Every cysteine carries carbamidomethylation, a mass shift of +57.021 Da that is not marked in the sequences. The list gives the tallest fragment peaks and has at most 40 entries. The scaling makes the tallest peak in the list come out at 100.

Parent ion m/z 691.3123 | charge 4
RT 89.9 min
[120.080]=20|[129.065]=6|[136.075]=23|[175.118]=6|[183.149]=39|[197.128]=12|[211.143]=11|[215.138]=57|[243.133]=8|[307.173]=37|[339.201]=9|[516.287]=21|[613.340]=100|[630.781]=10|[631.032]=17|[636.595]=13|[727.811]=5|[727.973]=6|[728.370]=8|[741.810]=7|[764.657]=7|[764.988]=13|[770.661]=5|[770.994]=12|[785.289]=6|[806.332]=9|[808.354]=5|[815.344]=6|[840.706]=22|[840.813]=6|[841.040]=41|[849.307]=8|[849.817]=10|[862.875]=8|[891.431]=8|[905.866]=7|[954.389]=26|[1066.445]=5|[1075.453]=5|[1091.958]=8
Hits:
#1 EIPIQTEGGDAYGGQGLFYDPGGNLR, carrying a calcium ion in place of two protons (+37.947 Da) at an undetermined site	about even
Observed mass: 2761.220 Da
Fragment ions:
[120.080]=20 immonium F|[129.065]=6 ?|[136.075]=23 immonium Y|[175.118]=6 y1|[183.149]=39 internal-IP-CO|[197.128]=12 ?|[211.143]=11 internal-IP|[215.138]=57 a2|[243.133]=8 b2|[307.173]=37 y6++|[339.201]=9 internal-PIQ|[516.287]=21 y5|[613.340]=100 y6|[630.781]=10 y24++++|[631.032]=17 y24++++ iso1|[636.595]=13 ?|[727.811]=5 ?|[727.973]=6 ?|[728.370]=8 y7|[741.810]=7 ?|[764.657]=7 ?|[764.988]=13 ?|[770.661]=5 ?|[770.994]=12 ?|[785.289]=6 ?|[806.332]=9 ?|[808.354]=5 ?|[815.344]=6 ?|[840.706]=22 ?|[840.813]=6 ?|[841.040]=41 ?|[849.307]=8 ?|[849.817]=10 ?|[862.875]=8 ?|[891.431]=8 y8|[905.866]=7 ?|[954.389]=26 ?|[1066.445]=5 ?|[1075.453]=5 ?|[1091.958]=8 ?

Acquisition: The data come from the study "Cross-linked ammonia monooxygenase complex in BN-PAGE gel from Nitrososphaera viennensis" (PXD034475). Sample: Nitrososphaera viennensis EN76. Recorded for this sample: strain: EN76; material: membrane protein complex (ammonia monooxygenase band); treatment: DSSO cross-linking; medium: freshwater medium with ammonium chloride and pyruvate, continuous culture; extract: DDM membrane extract, BN-PAGE band 7. Cleavage enzyme: trypsin. Note that the data were acquired on Q Exactive HF with HCD fragmentation.